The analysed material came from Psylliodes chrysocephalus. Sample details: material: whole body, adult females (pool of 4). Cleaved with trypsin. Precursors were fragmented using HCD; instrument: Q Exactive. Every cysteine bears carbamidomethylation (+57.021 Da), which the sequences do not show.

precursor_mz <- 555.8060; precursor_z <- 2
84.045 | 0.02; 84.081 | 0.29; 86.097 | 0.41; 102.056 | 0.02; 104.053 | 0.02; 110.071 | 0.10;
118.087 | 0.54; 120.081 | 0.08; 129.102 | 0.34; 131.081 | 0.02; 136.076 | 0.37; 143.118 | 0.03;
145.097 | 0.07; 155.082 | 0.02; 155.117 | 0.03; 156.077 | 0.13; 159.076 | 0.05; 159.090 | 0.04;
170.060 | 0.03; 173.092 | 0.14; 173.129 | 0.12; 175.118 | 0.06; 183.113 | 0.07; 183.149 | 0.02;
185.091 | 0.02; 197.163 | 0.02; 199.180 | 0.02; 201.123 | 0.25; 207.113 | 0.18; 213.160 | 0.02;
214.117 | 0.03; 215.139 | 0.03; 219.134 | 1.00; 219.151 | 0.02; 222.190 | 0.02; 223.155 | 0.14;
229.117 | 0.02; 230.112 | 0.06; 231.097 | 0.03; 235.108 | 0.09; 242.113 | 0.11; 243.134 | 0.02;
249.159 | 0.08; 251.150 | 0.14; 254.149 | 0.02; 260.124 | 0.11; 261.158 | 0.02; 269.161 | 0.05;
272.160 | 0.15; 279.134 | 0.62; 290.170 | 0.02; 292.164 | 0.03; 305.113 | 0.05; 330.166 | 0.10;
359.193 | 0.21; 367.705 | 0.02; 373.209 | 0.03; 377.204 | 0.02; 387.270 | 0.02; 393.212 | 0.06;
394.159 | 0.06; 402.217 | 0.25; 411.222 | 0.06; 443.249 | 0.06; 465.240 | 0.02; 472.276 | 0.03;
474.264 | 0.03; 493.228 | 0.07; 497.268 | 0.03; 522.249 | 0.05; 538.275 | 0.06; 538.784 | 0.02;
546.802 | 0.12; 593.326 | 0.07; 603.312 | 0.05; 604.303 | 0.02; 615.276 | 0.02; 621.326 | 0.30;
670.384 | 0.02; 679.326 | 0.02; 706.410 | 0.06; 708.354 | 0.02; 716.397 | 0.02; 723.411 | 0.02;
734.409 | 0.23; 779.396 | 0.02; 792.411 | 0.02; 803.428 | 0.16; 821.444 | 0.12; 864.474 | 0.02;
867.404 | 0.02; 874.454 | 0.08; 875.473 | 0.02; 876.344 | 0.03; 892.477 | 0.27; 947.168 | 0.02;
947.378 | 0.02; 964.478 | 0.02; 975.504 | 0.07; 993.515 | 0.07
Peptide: KYTEVISATV
Estimated probability: 99%
PTMs: none
Elemental formula: C50H83N11O17
Monoisotopic mass: 1109.5968 Da
Precursor error: +0.5 ppm
Cleavages seen: 8 of 9
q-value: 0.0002
Order taken from the database: K1-Y2
Assignments: 84.045 -> E-18 immonium | 84.081 -> K-17 immonium | 86.097 -> L/I immonium | 102.056 -> E immonium | 118.087 -> y1 | 131.081 -> internal-SA-28 | 136.076 -> Y immonium | 145.097 -> internal-AT-28 | 155.082 -> internal-AT-18 | 159.076 -> internal-SA | 173.092 -> internal-AT | 201.123 -> y2-18 | 213.160 -> internal-VI | 219.134 -> y2 | 229.117 -> internal-EV | 231.097 -> internal-TE | 242.113 -> internal-SAT-18 | 260.124 -> internal-SAT | 272.160 -> y3-18 | 290.170 -> y3 | 292.164 -> b2 | 330.166 -> internal-TEV | 359.193 -> y4-18 | 367.705 -> b6^2 | 373.209 -> internal-ISAT | 377.204 -> y4 | 393.212 -> b3 | 394.159 -> internal-YTE | 402.217 -> b7-18^2 | 411.222 -> b7^2 | 443.249 -> internal-TEVI | 472.276 -> y5-18 | 493.228 -> internal-YTEV | 497.268 -> b9^2 | 522.249 -> b4 | 546.802 -> p-18^2 | 593.326 -> a5 | 603.312 -> b5-18 | 604.303 -> b5-17 | 621.326 -> b5 | 706.410 -> a6 | 716.397 -> b6-18 | 734.409 -> b6 | 803.428 -> b7-18 | 821.444 -> b7 | 874.454 -> b8-18 | 892.477 -> b8 | 975.504 -> b9-18 | 993.515 -> b9